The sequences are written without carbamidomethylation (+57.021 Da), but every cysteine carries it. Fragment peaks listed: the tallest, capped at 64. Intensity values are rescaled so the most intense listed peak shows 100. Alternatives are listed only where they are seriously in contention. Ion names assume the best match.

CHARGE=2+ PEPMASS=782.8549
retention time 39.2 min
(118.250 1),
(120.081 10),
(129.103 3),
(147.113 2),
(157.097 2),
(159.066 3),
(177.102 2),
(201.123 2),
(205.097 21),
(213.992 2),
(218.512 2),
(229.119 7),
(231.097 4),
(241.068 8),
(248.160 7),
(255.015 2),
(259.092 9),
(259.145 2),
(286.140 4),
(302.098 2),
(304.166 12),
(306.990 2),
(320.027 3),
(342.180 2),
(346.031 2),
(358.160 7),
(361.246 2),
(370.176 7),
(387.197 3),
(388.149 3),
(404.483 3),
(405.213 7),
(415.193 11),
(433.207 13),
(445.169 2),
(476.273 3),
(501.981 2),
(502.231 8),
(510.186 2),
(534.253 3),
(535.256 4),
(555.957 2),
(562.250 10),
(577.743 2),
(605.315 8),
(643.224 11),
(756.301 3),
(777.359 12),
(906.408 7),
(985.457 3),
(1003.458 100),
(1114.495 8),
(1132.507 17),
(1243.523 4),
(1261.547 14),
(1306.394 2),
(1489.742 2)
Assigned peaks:
147.11,y1 +K
248.16,y2 +T
361.25,y3 +L
476.27,y4 +D
605.32,y5 +E
777.36,y7 +GD
906.41,y8 +E
1003.46,y9 +P
502.23,y9^2
1132.51,y10 +Q[+0.9840]
1261.55,y11 +E
205.10,b2 +FG
304.17,b3 +V
433.21,b4 +E
562.25,b5 +Q[+0.9840]
129.10,y1-18
985.46,y9-18
1114.50,y10-18
1243.52,y11-18
415.19,b4-18
177.10,a2
405.21,a4
534.25,a5
157.10,GV internal
201.12,VE-28 internal
229.12,VE internal
231.10,EQ[+0.9840]-28 internal
259.09,EQ[+0.9840] internal
286.14,GVE internal
302.10,EGD internal
358.16,VEQ[+0.9840] internal
643.22,PEGDED internal
120.08,imm(F)
Peptide matches: {"FGVEQ[+0.9840]PEGDEDLTK": 0.99}
PTMs: deamidation on Q5
Elemental formula: C67H101N15O28
Theoretical neutral mass: 1563.6940 Da
Mass error: +0.8 ppm
Explained intensity: 84%
Species: Homo sapiens
Order taken from the database: F1-G2, G8-D9

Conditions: The biological material was derived from Homo sapiens. The digesting enzyme was trypsin. Fragmentation mode: HCD.